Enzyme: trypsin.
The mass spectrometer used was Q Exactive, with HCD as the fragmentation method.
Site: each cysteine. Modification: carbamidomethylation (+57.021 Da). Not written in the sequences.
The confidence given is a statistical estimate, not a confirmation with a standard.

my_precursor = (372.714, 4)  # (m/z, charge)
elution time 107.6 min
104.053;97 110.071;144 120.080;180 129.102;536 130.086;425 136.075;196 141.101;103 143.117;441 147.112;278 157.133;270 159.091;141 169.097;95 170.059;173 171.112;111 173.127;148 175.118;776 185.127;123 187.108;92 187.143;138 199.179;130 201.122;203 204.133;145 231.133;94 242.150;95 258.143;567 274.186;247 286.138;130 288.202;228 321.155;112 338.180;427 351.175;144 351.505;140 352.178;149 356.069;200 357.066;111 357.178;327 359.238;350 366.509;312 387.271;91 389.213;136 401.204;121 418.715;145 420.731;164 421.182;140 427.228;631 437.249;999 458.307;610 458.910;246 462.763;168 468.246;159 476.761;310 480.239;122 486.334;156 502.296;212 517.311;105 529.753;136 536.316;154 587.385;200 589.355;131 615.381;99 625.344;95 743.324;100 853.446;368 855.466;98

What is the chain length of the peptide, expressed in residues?
12 residues in total.

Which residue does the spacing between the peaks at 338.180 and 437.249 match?
They sit 99.069 apart, and that matches valine (V) (residue mass 99.068).

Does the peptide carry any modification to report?
No modification to report.

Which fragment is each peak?
y3+ 437.249, y1+ 175.118, b7++ 427.228, y2+ 338.180, b7+ 853.446, b8++ 476.761, imm. Y 136.075, b8-NH3++ 468.246, y4+ 536.316, b7-NH3++ 418.715, y2-NH3+ 321.155, b5+ 625.344

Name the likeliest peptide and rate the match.
KRPQDLDVVVYR [secure, 99%]